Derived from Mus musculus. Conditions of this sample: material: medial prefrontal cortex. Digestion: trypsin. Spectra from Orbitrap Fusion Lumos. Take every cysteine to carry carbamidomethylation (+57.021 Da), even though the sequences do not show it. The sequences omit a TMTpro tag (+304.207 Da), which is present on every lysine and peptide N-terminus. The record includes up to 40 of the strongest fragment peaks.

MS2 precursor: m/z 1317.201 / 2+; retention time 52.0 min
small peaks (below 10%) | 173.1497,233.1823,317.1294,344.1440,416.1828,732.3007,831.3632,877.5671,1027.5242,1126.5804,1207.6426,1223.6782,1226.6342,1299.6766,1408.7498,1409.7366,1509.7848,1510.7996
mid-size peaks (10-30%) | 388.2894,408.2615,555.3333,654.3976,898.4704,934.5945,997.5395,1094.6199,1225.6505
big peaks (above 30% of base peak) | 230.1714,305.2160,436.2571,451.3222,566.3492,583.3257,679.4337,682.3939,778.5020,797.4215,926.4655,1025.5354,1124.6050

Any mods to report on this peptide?
No, there is none to report.

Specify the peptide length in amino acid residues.
18 residues in total.

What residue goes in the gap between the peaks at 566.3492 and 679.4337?
Gap of 113.0845 observed, consistent with residue mass 113.0841 for leucine or isoleucine (L/I).

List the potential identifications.
MFVDEVVTGQECGVVLDK
Conf.: 99%
Runners-up: none in contention

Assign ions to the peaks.
451.32 y(1), 566.35 y(2), 679.43 y(3), 778.50 y(4), 877.57 y(5), 934.59 y(6), 1094.62 y(7), 1223.68 y(8), 1408.75 y(10), 1509.78 y(11), 436.26 b(1), 583.33 b(2), 682.39 b(3), 797.42 b(4), 926.47 b(5), 1025.54 b(6), 1124.61 b(7), 1225.65 b(8), 1207.64 b(8)-H2O, 408.26 a(1), 555.33 a(2), 654.40 a(3), 898.47 a(5), 997.54 a(6), 317.13 CGV internal, 344.14 VDE internal, 416.18 TGQE internal, 305.22 cleaved tag, 1510.80 y(11) M+1

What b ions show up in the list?
b1, b2, b3, b4, b5, b6, b7 and b8.

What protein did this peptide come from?
Alanine--tRNA ligase, cytoplasmic (Aars1, Q8BGQ7), residues 514 to 531.